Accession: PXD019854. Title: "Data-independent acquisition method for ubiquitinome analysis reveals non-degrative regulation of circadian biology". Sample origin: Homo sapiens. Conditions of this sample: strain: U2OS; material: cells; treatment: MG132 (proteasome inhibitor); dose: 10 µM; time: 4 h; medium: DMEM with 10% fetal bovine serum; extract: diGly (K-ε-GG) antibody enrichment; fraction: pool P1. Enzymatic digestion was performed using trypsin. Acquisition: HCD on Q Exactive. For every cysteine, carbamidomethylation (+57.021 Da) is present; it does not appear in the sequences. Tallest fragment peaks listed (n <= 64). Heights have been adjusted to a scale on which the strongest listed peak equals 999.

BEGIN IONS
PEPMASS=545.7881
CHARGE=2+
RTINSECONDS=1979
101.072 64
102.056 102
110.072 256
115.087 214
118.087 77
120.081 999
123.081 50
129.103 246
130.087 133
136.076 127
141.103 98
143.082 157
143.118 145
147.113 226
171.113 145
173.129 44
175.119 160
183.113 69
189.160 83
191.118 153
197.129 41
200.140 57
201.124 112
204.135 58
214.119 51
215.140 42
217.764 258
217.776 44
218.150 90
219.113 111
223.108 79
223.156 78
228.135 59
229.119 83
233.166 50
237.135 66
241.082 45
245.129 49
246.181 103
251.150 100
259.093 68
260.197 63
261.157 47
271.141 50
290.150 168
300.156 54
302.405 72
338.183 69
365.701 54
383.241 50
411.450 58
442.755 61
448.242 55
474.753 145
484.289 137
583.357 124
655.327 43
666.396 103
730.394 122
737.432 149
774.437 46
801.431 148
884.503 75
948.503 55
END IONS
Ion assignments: Imm-F 120.081, Imm-H 110.072, y1-H2O 129.103, y1 147.113, a2 115.087, b3 290.150, b2 143.082, internal-AF-CO 191.118, y7-CH4SO 737.432, y7 801.431, y8(2+) 474.753, y4 484.289, y1-NH3 130.087, y5 583.357, y6 730.394, internal-VT 201.124, internal-AF 219.113, y2 246.181, y6-CH4SO 666.396, y8-CH4SO 884.503, internal-VTH 338.183, internal-VT-H2O 183.113, internal-HV 237.135, y8-CH4SO(2+) 442.755, y8 948.503, y6(2+) 365.701, y3 383.241, internal-VT-CO 173.129
Peptide: AAFAM[Oxidation]VTHVK - confident
Mods: oxidation on M5; Monoisotopic mass: 1089.5641 Da; Intensity explained: 61%; Backbone bonds with an ion: 8 of 9; Protein match: Transformation/transcription domain-associated protein (TRRAP, Q9Y4A5); Organism: Homo sapiens; Measured neutral mass: 1089.562 Da